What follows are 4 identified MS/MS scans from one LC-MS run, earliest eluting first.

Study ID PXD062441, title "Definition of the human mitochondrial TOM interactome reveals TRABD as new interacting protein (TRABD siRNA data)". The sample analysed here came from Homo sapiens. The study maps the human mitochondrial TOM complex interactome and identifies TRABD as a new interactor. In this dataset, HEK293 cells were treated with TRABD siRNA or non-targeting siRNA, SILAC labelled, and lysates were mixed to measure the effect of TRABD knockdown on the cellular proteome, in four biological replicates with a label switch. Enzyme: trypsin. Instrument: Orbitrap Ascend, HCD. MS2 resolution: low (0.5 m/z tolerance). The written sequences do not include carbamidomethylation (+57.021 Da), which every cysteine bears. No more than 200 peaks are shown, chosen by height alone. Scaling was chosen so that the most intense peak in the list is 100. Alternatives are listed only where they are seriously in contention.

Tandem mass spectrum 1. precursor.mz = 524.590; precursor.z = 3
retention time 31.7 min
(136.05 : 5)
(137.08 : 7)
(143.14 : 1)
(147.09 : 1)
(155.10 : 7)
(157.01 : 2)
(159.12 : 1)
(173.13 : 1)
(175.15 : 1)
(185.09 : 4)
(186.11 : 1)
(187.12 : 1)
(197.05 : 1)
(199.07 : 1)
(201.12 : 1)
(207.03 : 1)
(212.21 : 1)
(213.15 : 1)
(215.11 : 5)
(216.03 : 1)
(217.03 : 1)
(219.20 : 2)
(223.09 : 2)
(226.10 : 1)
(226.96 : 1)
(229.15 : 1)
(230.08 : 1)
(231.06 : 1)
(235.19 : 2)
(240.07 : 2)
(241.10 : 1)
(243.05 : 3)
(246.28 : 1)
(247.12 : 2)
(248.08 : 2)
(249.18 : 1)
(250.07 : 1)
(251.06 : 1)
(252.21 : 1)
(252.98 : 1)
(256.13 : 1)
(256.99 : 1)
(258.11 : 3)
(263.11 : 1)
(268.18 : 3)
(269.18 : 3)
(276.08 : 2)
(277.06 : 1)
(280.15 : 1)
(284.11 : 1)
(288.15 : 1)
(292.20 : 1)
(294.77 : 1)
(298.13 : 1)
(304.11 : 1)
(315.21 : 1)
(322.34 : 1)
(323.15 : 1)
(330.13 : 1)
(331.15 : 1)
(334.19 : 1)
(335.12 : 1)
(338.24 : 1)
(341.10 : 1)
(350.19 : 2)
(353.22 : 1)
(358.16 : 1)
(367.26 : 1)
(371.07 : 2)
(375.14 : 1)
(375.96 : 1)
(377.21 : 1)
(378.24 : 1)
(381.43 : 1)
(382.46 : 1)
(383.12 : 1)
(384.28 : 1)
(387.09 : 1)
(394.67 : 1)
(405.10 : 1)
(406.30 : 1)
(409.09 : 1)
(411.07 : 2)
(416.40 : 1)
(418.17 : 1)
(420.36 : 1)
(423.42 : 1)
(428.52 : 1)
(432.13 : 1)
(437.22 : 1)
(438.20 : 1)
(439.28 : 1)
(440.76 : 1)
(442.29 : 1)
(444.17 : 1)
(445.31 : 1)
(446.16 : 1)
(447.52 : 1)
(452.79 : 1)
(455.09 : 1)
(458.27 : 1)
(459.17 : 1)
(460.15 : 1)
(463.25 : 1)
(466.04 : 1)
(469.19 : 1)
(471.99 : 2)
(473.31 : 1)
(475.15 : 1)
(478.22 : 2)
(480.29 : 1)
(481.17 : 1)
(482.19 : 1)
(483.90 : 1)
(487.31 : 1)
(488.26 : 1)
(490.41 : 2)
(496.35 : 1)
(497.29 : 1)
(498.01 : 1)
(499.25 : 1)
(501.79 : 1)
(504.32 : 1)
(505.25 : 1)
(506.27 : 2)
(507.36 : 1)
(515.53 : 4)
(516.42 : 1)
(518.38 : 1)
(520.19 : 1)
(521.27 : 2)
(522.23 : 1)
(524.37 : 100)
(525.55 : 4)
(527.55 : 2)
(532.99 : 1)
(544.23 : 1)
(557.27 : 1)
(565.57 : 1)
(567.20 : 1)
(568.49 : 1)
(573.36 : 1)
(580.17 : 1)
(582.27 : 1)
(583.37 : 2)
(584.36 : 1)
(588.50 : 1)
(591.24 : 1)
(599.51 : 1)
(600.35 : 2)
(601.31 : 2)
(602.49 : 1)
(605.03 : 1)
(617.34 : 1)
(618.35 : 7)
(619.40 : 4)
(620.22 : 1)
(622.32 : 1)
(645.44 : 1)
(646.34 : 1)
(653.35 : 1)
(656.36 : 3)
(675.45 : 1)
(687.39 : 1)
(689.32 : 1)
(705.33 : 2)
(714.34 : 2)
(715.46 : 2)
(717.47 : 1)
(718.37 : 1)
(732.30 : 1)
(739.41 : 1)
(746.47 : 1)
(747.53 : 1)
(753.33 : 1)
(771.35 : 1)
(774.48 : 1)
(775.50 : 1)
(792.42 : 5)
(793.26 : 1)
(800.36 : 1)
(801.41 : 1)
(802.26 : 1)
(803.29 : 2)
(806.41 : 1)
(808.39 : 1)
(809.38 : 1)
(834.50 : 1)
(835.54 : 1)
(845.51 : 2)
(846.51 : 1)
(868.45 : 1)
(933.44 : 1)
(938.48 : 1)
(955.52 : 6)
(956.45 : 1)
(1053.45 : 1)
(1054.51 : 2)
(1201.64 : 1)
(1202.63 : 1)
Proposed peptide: IEQFVYSSPHDNK(+8) 99%
Ions assigned: 136.05 imm. Y, 137.08 y_1-H2O+, 155.10 y_1+, 215.11 a_2+, 243.05 b_2+, 269.18 y_2+, 384.28 y_3+, 521.27 y_4+, 601.31 y_10++, 617.34 b_5+, 618.35 y_5+, 619.40 y_5+ isotope, 705.33 y_6+, 792.42 y_7+, 793.26 y_7+ isotope, 955.52 y_8+, 956.45 y_8+ isotope, 1054.51 y_9+, 1201.64 y_10+, 1202.63 y_10+ isotope

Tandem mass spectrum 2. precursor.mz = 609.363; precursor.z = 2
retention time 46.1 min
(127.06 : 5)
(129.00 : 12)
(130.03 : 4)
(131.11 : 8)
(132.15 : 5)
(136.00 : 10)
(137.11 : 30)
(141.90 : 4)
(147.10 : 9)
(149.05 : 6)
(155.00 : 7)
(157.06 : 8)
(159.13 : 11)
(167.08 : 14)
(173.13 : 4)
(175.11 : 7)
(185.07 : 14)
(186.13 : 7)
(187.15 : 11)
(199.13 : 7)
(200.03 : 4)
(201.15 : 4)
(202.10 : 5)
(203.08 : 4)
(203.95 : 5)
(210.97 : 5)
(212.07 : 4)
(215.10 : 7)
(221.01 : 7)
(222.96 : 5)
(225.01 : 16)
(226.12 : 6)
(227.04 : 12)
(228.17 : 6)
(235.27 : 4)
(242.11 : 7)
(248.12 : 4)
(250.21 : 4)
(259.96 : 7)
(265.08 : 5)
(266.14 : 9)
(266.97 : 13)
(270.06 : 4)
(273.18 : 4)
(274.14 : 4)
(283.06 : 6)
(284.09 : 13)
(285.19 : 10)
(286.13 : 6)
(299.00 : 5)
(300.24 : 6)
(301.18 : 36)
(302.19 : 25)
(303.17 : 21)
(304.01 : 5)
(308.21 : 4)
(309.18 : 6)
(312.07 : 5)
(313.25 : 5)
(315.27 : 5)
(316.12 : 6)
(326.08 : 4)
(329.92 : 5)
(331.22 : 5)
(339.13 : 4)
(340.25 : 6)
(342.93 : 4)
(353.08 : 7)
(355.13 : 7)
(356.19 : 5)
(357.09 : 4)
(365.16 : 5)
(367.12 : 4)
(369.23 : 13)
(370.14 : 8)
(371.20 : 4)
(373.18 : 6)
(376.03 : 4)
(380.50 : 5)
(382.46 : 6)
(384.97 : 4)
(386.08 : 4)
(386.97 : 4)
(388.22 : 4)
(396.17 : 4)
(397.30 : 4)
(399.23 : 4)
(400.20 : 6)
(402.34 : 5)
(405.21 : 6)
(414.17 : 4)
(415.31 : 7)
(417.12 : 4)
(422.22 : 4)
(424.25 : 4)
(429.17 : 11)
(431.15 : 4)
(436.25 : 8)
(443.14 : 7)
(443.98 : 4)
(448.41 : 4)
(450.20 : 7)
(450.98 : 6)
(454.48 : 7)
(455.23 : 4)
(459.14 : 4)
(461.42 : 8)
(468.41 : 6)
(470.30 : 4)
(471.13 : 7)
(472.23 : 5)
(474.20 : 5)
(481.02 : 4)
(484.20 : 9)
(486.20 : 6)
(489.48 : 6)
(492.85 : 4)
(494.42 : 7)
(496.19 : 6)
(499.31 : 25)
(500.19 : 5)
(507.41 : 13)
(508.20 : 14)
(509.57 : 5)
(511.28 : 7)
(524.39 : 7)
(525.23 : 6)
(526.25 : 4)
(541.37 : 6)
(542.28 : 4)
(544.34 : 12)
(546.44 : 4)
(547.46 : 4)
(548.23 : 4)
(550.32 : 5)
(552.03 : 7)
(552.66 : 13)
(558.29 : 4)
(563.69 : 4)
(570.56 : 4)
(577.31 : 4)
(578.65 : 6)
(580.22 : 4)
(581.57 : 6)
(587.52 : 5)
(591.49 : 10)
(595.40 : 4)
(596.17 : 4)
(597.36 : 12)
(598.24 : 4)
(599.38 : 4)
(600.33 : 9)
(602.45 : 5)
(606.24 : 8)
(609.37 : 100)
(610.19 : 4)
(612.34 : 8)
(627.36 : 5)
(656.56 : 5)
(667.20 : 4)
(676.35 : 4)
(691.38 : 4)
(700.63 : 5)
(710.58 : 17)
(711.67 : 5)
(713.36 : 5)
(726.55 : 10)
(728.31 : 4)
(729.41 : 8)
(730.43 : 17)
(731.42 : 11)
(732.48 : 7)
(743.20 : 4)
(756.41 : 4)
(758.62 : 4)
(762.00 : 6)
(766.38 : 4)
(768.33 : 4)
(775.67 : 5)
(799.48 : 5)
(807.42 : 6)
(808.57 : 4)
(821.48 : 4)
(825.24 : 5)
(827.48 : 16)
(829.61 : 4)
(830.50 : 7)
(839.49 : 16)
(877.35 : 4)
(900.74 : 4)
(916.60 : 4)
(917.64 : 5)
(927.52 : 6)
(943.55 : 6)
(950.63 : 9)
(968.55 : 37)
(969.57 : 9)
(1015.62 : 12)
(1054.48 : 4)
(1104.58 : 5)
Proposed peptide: LK(+8)EELIDAIR(+10) 99%
Ions assigned: 167.08 y_1-H2O+, 185.07 y_1+, 250.21 b_2+, 369.23 y_3+, 484.20 y_4+, 508.20 b_4+, 597.36 y_5+, 598.24 y_5+ isotope, 600.33 prec-H2O++, 710.58 y_6+, 711.67 y_6+ isotope, 839.49 y_7+, 968.55 y_8+, 969.57 y_8+ isotope, 1015.62 b_9-H2O+, 1104.58 y_9+

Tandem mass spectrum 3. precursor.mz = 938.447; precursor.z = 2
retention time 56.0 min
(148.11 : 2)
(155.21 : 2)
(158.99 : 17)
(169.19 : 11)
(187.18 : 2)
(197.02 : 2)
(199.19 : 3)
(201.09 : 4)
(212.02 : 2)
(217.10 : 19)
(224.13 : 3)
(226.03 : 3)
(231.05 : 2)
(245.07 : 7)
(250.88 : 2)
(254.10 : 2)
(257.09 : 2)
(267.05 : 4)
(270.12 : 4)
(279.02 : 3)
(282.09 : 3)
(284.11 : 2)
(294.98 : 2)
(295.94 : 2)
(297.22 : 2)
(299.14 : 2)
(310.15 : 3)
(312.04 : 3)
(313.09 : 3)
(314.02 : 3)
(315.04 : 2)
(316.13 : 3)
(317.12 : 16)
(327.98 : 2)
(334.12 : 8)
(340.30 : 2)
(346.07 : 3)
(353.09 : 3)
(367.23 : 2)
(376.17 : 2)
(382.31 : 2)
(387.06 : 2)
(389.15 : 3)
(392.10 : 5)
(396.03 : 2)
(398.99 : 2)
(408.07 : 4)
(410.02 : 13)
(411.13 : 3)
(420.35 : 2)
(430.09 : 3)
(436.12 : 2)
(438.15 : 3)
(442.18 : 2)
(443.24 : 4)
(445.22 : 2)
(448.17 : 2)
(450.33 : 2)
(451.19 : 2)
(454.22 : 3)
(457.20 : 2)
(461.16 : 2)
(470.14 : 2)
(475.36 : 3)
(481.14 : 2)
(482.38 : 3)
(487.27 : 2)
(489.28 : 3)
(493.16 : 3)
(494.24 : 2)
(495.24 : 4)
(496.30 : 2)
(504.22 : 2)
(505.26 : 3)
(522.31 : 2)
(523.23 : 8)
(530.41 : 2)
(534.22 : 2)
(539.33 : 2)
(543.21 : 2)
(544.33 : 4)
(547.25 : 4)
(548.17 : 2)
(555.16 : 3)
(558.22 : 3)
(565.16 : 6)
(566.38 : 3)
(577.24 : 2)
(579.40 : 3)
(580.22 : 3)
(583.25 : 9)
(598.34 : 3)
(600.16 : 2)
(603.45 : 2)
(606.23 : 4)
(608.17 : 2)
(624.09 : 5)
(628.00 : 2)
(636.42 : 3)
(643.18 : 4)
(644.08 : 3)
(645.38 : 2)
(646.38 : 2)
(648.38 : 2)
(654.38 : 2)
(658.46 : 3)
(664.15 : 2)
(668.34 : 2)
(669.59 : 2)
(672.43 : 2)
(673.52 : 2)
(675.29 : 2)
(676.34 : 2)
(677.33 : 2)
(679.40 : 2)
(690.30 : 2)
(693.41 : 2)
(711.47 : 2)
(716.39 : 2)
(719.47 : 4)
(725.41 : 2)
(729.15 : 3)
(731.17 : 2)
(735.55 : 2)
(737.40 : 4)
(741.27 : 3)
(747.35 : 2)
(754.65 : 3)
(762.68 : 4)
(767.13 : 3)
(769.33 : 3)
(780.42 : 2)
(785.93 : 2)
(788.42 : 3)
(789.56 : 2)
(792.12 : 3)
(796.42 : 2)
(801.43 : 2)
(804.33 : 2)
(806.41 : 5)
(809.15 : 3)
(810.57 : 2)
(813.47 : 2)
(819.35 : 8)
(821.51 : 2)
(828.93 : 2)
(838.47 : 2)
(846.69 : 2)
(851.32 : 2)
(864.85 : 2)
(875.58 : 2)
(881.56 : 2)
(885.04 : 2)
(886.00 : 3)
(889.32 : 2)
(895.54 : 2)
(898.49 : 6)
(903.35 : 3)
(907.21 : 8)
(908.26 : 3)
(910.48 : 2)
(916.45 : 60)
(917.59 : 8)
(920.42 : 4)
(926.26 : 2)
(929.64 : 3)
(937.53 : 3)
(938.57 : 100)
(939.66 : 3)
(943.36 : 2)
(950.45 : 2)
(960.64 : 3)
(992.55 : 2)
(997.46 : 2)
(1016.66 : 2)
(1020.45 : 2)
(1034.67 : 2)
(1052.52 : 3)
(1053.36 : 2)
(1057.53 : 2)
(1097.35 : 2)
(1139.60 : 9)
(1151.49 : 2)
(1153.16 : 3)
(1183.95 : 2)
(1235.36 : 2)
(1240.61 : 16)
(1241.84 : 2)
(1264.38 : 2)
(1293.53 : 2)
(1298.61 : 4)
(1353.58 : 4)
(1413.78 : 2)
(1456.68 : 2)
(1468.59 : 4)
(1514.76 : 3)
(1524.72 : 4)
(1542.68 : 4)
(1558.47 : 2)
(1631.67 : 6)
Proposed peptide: IMYDLTSK(+8)PPGTTEWE 99%
Ions assigned: 148.11 y_1+, 158.99 imm. W, 217.10 a_2+, 245.07 b_2+, 316.13 y_2-H2O+, 317.12 y_2-NH3+, 334.12 y_2+, 445.22 y_3-H2O+, 495.24 a_4+, 505.26 b_4-H2O+, 523.23 b_4+, 737.40 b_6+, 796.42 a_7+, 806.41 b_7-H2O+, 819.35 y_7+, 898.49 y_8-H2O+, 916.45 y_8+, 917.59 y_8+ isotope, 1052.52 y_9+, 1053.36 y_9+ isotope, 1057.53 b_9+, 1139.60 y_10+, 1240.61 y_11+, 1413.78 b_13+, 1524.72 b_14-H2O+, 1542.68 b_14+, 1631.67 y_14+

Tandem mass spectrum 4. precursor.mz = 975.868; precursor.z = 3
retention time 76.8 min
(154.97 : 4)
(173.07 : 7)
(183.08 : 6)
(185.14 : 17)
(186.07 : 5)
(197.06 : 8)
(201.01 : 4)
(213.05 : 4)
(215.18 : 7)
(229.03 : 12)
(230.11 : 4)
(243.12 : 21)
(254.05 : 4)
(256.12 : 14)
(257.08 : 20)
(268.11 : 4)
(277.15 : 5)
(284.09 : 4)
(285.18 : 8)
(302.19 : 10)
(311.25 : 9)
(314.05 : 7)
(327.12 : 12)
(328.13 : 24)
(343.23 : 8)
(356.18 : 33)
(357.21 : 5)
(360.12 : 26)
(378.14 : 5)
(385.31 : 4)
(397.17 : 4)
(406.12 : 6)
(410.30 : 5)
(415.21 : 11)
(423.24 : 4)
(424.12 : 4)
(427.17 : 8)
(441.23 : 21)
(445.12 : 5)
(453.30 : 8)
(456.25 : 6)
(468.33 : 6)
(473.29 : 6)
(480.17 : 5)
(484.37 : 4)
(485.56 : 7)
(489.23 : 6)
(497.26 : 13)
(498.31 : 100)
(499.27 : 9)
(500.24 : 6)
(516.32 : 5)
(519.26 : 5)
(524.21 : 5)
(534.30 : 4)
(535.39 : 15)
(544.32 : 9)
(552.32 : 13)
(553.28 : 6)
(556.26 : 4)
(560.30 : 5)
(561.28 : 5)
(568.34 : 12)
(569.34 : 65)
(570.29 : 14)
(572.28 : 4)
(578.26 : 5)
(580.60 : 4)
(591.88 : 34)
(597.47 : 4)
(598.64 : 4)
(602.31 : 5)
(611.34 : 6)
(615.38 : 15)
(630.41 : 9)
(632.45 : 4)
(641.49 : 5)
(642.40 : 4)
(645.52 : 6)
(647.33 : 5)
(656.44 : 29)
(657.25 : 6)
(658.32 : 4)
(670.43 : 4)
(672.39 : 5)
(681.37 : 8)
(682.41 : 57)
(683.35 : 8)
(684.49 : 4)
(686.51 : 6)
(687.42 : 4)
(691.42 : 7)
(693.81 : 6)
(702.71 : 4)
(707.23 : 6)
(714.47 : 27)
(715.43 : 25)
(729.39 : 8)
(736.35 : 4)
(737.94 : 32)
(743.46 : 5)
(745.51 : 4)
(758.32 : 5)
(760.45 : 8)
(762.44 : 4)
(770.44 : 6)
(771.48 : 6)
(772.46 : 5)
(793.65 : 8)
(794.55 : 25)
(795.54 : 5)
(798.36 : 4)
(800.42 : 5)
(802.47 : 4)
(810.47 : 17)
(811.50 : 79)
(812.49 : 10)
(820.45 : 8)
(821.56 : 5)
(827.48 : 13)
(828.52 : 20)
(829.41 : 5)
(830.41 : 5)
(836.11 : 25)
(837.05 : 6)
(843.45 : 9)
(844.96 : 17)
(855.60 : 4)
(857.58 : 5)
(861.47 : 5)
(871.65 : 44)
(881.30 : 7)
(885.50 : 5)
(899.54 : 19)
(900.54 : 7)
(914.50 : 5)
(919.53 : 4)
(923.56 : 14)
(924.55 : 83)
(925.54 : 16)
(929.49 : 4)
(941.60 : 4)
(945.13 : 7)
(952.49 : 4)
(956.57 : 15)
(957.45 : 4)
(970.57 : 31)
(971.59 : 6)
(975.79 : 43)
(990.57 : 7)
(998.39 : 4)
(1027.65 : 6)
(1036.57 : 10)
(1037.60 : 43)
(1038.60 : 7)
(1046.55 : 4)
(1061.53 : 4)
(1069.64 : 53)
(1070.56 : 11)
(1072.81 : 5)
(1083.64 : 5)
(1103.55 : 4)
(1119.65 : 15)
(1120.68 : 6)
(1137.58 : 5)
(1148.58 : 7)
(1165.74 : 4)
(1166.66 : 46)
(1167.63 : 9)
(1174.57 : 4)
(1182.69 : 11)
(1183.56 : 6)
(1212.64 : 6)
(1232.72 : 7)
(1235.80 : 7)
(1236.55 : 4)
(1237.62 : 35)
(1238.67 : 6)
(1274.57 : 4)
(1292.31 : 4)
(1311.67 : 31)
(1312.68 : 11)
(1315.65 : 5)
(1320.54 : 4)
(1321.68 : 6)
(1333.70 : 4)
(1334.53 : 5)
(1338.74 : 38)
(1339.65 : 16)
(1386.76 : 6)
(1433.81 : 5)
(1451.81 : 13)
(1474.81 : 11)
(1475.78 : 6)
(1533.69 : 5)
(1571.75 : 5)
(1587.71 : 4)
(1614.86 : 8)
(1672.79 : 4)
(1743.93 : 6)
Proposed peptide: VGAGAPVYLAAVLEYLTAEILELAGNAAR(+10) 99%
Ions assigned: 185.14 y_1+, 256.12 y_2+, 285.18 b_4+, 327.12 y_3+, 356.18 b_5+, 357.21 b_5+ isotope, 423.24 y_4-H2O+, 441.23 y_4+, 453.30 b_6+, 498.31 y_5+, 499.27 y_5+ isotope, 534.30 b_7-H2O+, 552.32 b_7+, 553.28 b_7+ isotope, 569.34 y_6+, 570.29 y_6+ isotope, 591.88 b_13++, 656.44 b_14++, 682.41 y_7+, 683.35 y_7+ isotope, 737.94 b_15++, 794.55 b_16++, 810.47 b_9-H2O+, 811.50 y_8+, 812.49 y_8+ isotope, 828.52 b_9+, 829.41 b_9+ isotope, 836.11 b_17-H2O++, 844.96 b_17++, 871.65 b_18-H2O++, 899.54 b_10+, 900.54 b_10+ isotope, 924.55 y_9+, 925.54 y_9+ isotope, 970.57 b_11+, 971.59 b_11+ isotope, 1037.60 y_10+, 1038.60 y_10+ isotope, 1069.64 b_12+, 1070.56 b_12+ isotope, 1166.66 y_11+, 1167.63 y_11+ isotope, 1182.69 b_13+, 1183.56 b_13+ isotope, 1237.62 y_12+, 1238.67 y_12+ isotope, 1311.67 b_14+, 1312.68 b_14+ isotope, 1338.74 y_13+, 1339.65 y_13+ isotope, 1451.81 y_14+, 1474.81 b_15+, 1475.78 b_15+ isotope, 1614.86 y_15+, 1743.93 y_16+